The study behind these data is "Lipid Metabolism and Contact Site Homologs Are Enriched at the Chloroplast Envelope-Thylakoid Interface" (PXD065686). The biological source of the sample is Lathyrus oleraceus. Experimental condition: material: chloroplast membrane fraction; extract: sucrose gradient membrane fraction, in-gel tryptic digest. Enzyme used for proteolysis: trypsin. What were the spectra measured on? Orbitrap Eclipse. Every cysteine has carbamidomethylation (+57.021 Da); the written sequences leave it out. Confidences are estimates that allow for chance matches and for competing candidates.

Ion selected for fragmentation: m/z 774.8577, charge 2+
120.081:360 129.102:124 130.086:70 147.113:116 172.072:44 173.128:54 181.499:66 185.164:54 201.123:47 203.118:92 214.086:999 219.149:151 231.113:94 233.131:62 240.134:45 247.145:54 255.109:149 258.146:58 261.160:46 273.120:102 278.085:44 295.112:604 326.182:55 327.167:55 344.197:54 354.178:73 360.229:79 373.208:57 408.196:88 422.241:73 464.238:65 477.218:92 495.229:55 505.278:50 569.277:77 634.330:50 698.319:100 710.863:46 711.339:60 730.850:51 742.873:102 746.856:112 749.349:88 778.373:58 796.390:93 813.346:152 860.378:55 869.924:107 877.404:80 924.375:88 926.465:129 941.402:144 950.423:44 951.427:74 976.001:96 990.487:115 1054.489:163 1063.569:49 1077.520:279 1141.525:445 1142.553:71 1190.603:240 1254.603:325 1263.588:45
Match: FM(ox)ISLQDEM(ox)FQK
Estimated confidence: almost certain
Modifications: oxidation on M2 and oxidation on M9 | Calculated mass: 1547.7000 Da | Mass error: +0.5 ppm | Intensity explained: 53% | Bonds covered: 9 of 11 | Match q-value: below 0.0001 | Protein's organism: Pisum sativum | Neutral mass: 1547.701 Da
Assignments: 120.08 imm(F), 129.10 y1-H2O, 130.09 y1-NH3, 147.11 y1, 231.11 b2-CH4SO, 258.15 y2-NH3, 295.11 b2, 344.20 b3-CH4SO, 408.20 b3, 422.24 y3, 477.22 b4-H2O, 495.23 b4, 505.28 y4-CH4SO, 569.28 y4, 698.32 y5, 749.35 y6-CH4SO, 813.35 y6, 877.40 y7-CH4SO, 924.38 y7-NH3, 941.40 y7, 990.49 y8-CH4SO, 1054.49 y8, 1077.52 y9-CH4SO, 1141.53 y9, 1190.60 y10-CH4SO, 1254.60 y10